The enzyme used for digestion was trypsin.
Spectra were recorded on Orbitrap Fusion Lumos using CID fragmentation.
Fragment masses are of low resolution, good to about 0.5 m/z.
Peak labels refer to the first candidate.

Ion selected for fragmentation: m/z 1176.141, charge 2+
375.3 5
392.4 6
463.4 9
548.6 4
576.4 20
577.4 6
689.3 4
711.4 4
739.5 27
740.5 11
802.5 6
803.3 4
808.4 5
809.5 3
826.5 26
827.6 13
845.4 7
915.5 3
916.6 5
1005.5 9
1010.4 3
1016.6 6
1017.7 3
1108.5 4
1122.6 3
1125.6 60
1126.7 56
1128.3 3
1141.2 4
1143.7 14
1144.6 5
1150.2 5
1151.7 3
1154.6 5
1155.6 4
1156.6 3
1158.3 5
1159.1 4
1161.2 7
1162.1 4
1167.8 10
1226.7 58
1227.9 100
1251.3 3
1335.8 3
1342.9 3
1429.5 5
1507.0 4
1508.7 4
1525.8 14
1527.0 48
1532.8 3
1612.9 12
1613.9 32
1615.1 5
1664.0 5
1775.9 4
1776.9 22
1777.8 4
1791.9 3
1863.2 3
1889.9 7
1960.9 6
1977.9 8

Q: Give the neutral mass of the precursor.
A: First m/z − 1.00728, then × 2: 2350.267 Da.

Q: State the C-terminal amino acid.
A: It is arginine (R).

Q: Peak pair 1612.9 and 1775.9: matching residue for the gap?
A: With a residue mass of 163.1, tyrosine (Y) matches the gap of 163.0.

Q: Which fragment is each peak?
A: 375.3 = y3 +TVR | 689.3 = y6 +QAD | 802.5 = y7 +L | 915.5 = y8 +L | 1016.6 = y9 +T | 1226.7 = y11 +PL | 1525.8 = y14 +PSD | 1612.9 = y15 +S | 1775.9 = y16 +Y | 392.4 = b1 +(tmtpro)-S | 463.4 = b2 +A | 576.4 = b3 +L | 739.5 = b4 +Y | 826.5 = b5 +S | 1125.6 = b8 +PSD | 1335.8 = b10 +PL | 1508.7 = y14-NH3 | 808.4 = b5-H2O | 577.4 = b3 M+1 | 740.5 = b4 M+1 | 827.6 = b5 M+1 | 1017.7 = y9 M+1

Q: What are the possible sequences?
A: (tmtpro)-SALYSPSDPLTLLQADTVR (99%)

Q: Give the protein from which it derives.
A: Sulfhydryl oxidase 1 (QSOX1, O00391), residues 33 to 51.

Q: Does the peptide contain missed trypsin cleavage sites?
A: The peptide contains none.

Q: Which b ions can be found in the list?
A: b1, b2, b3, b4, b5, b8 and b10.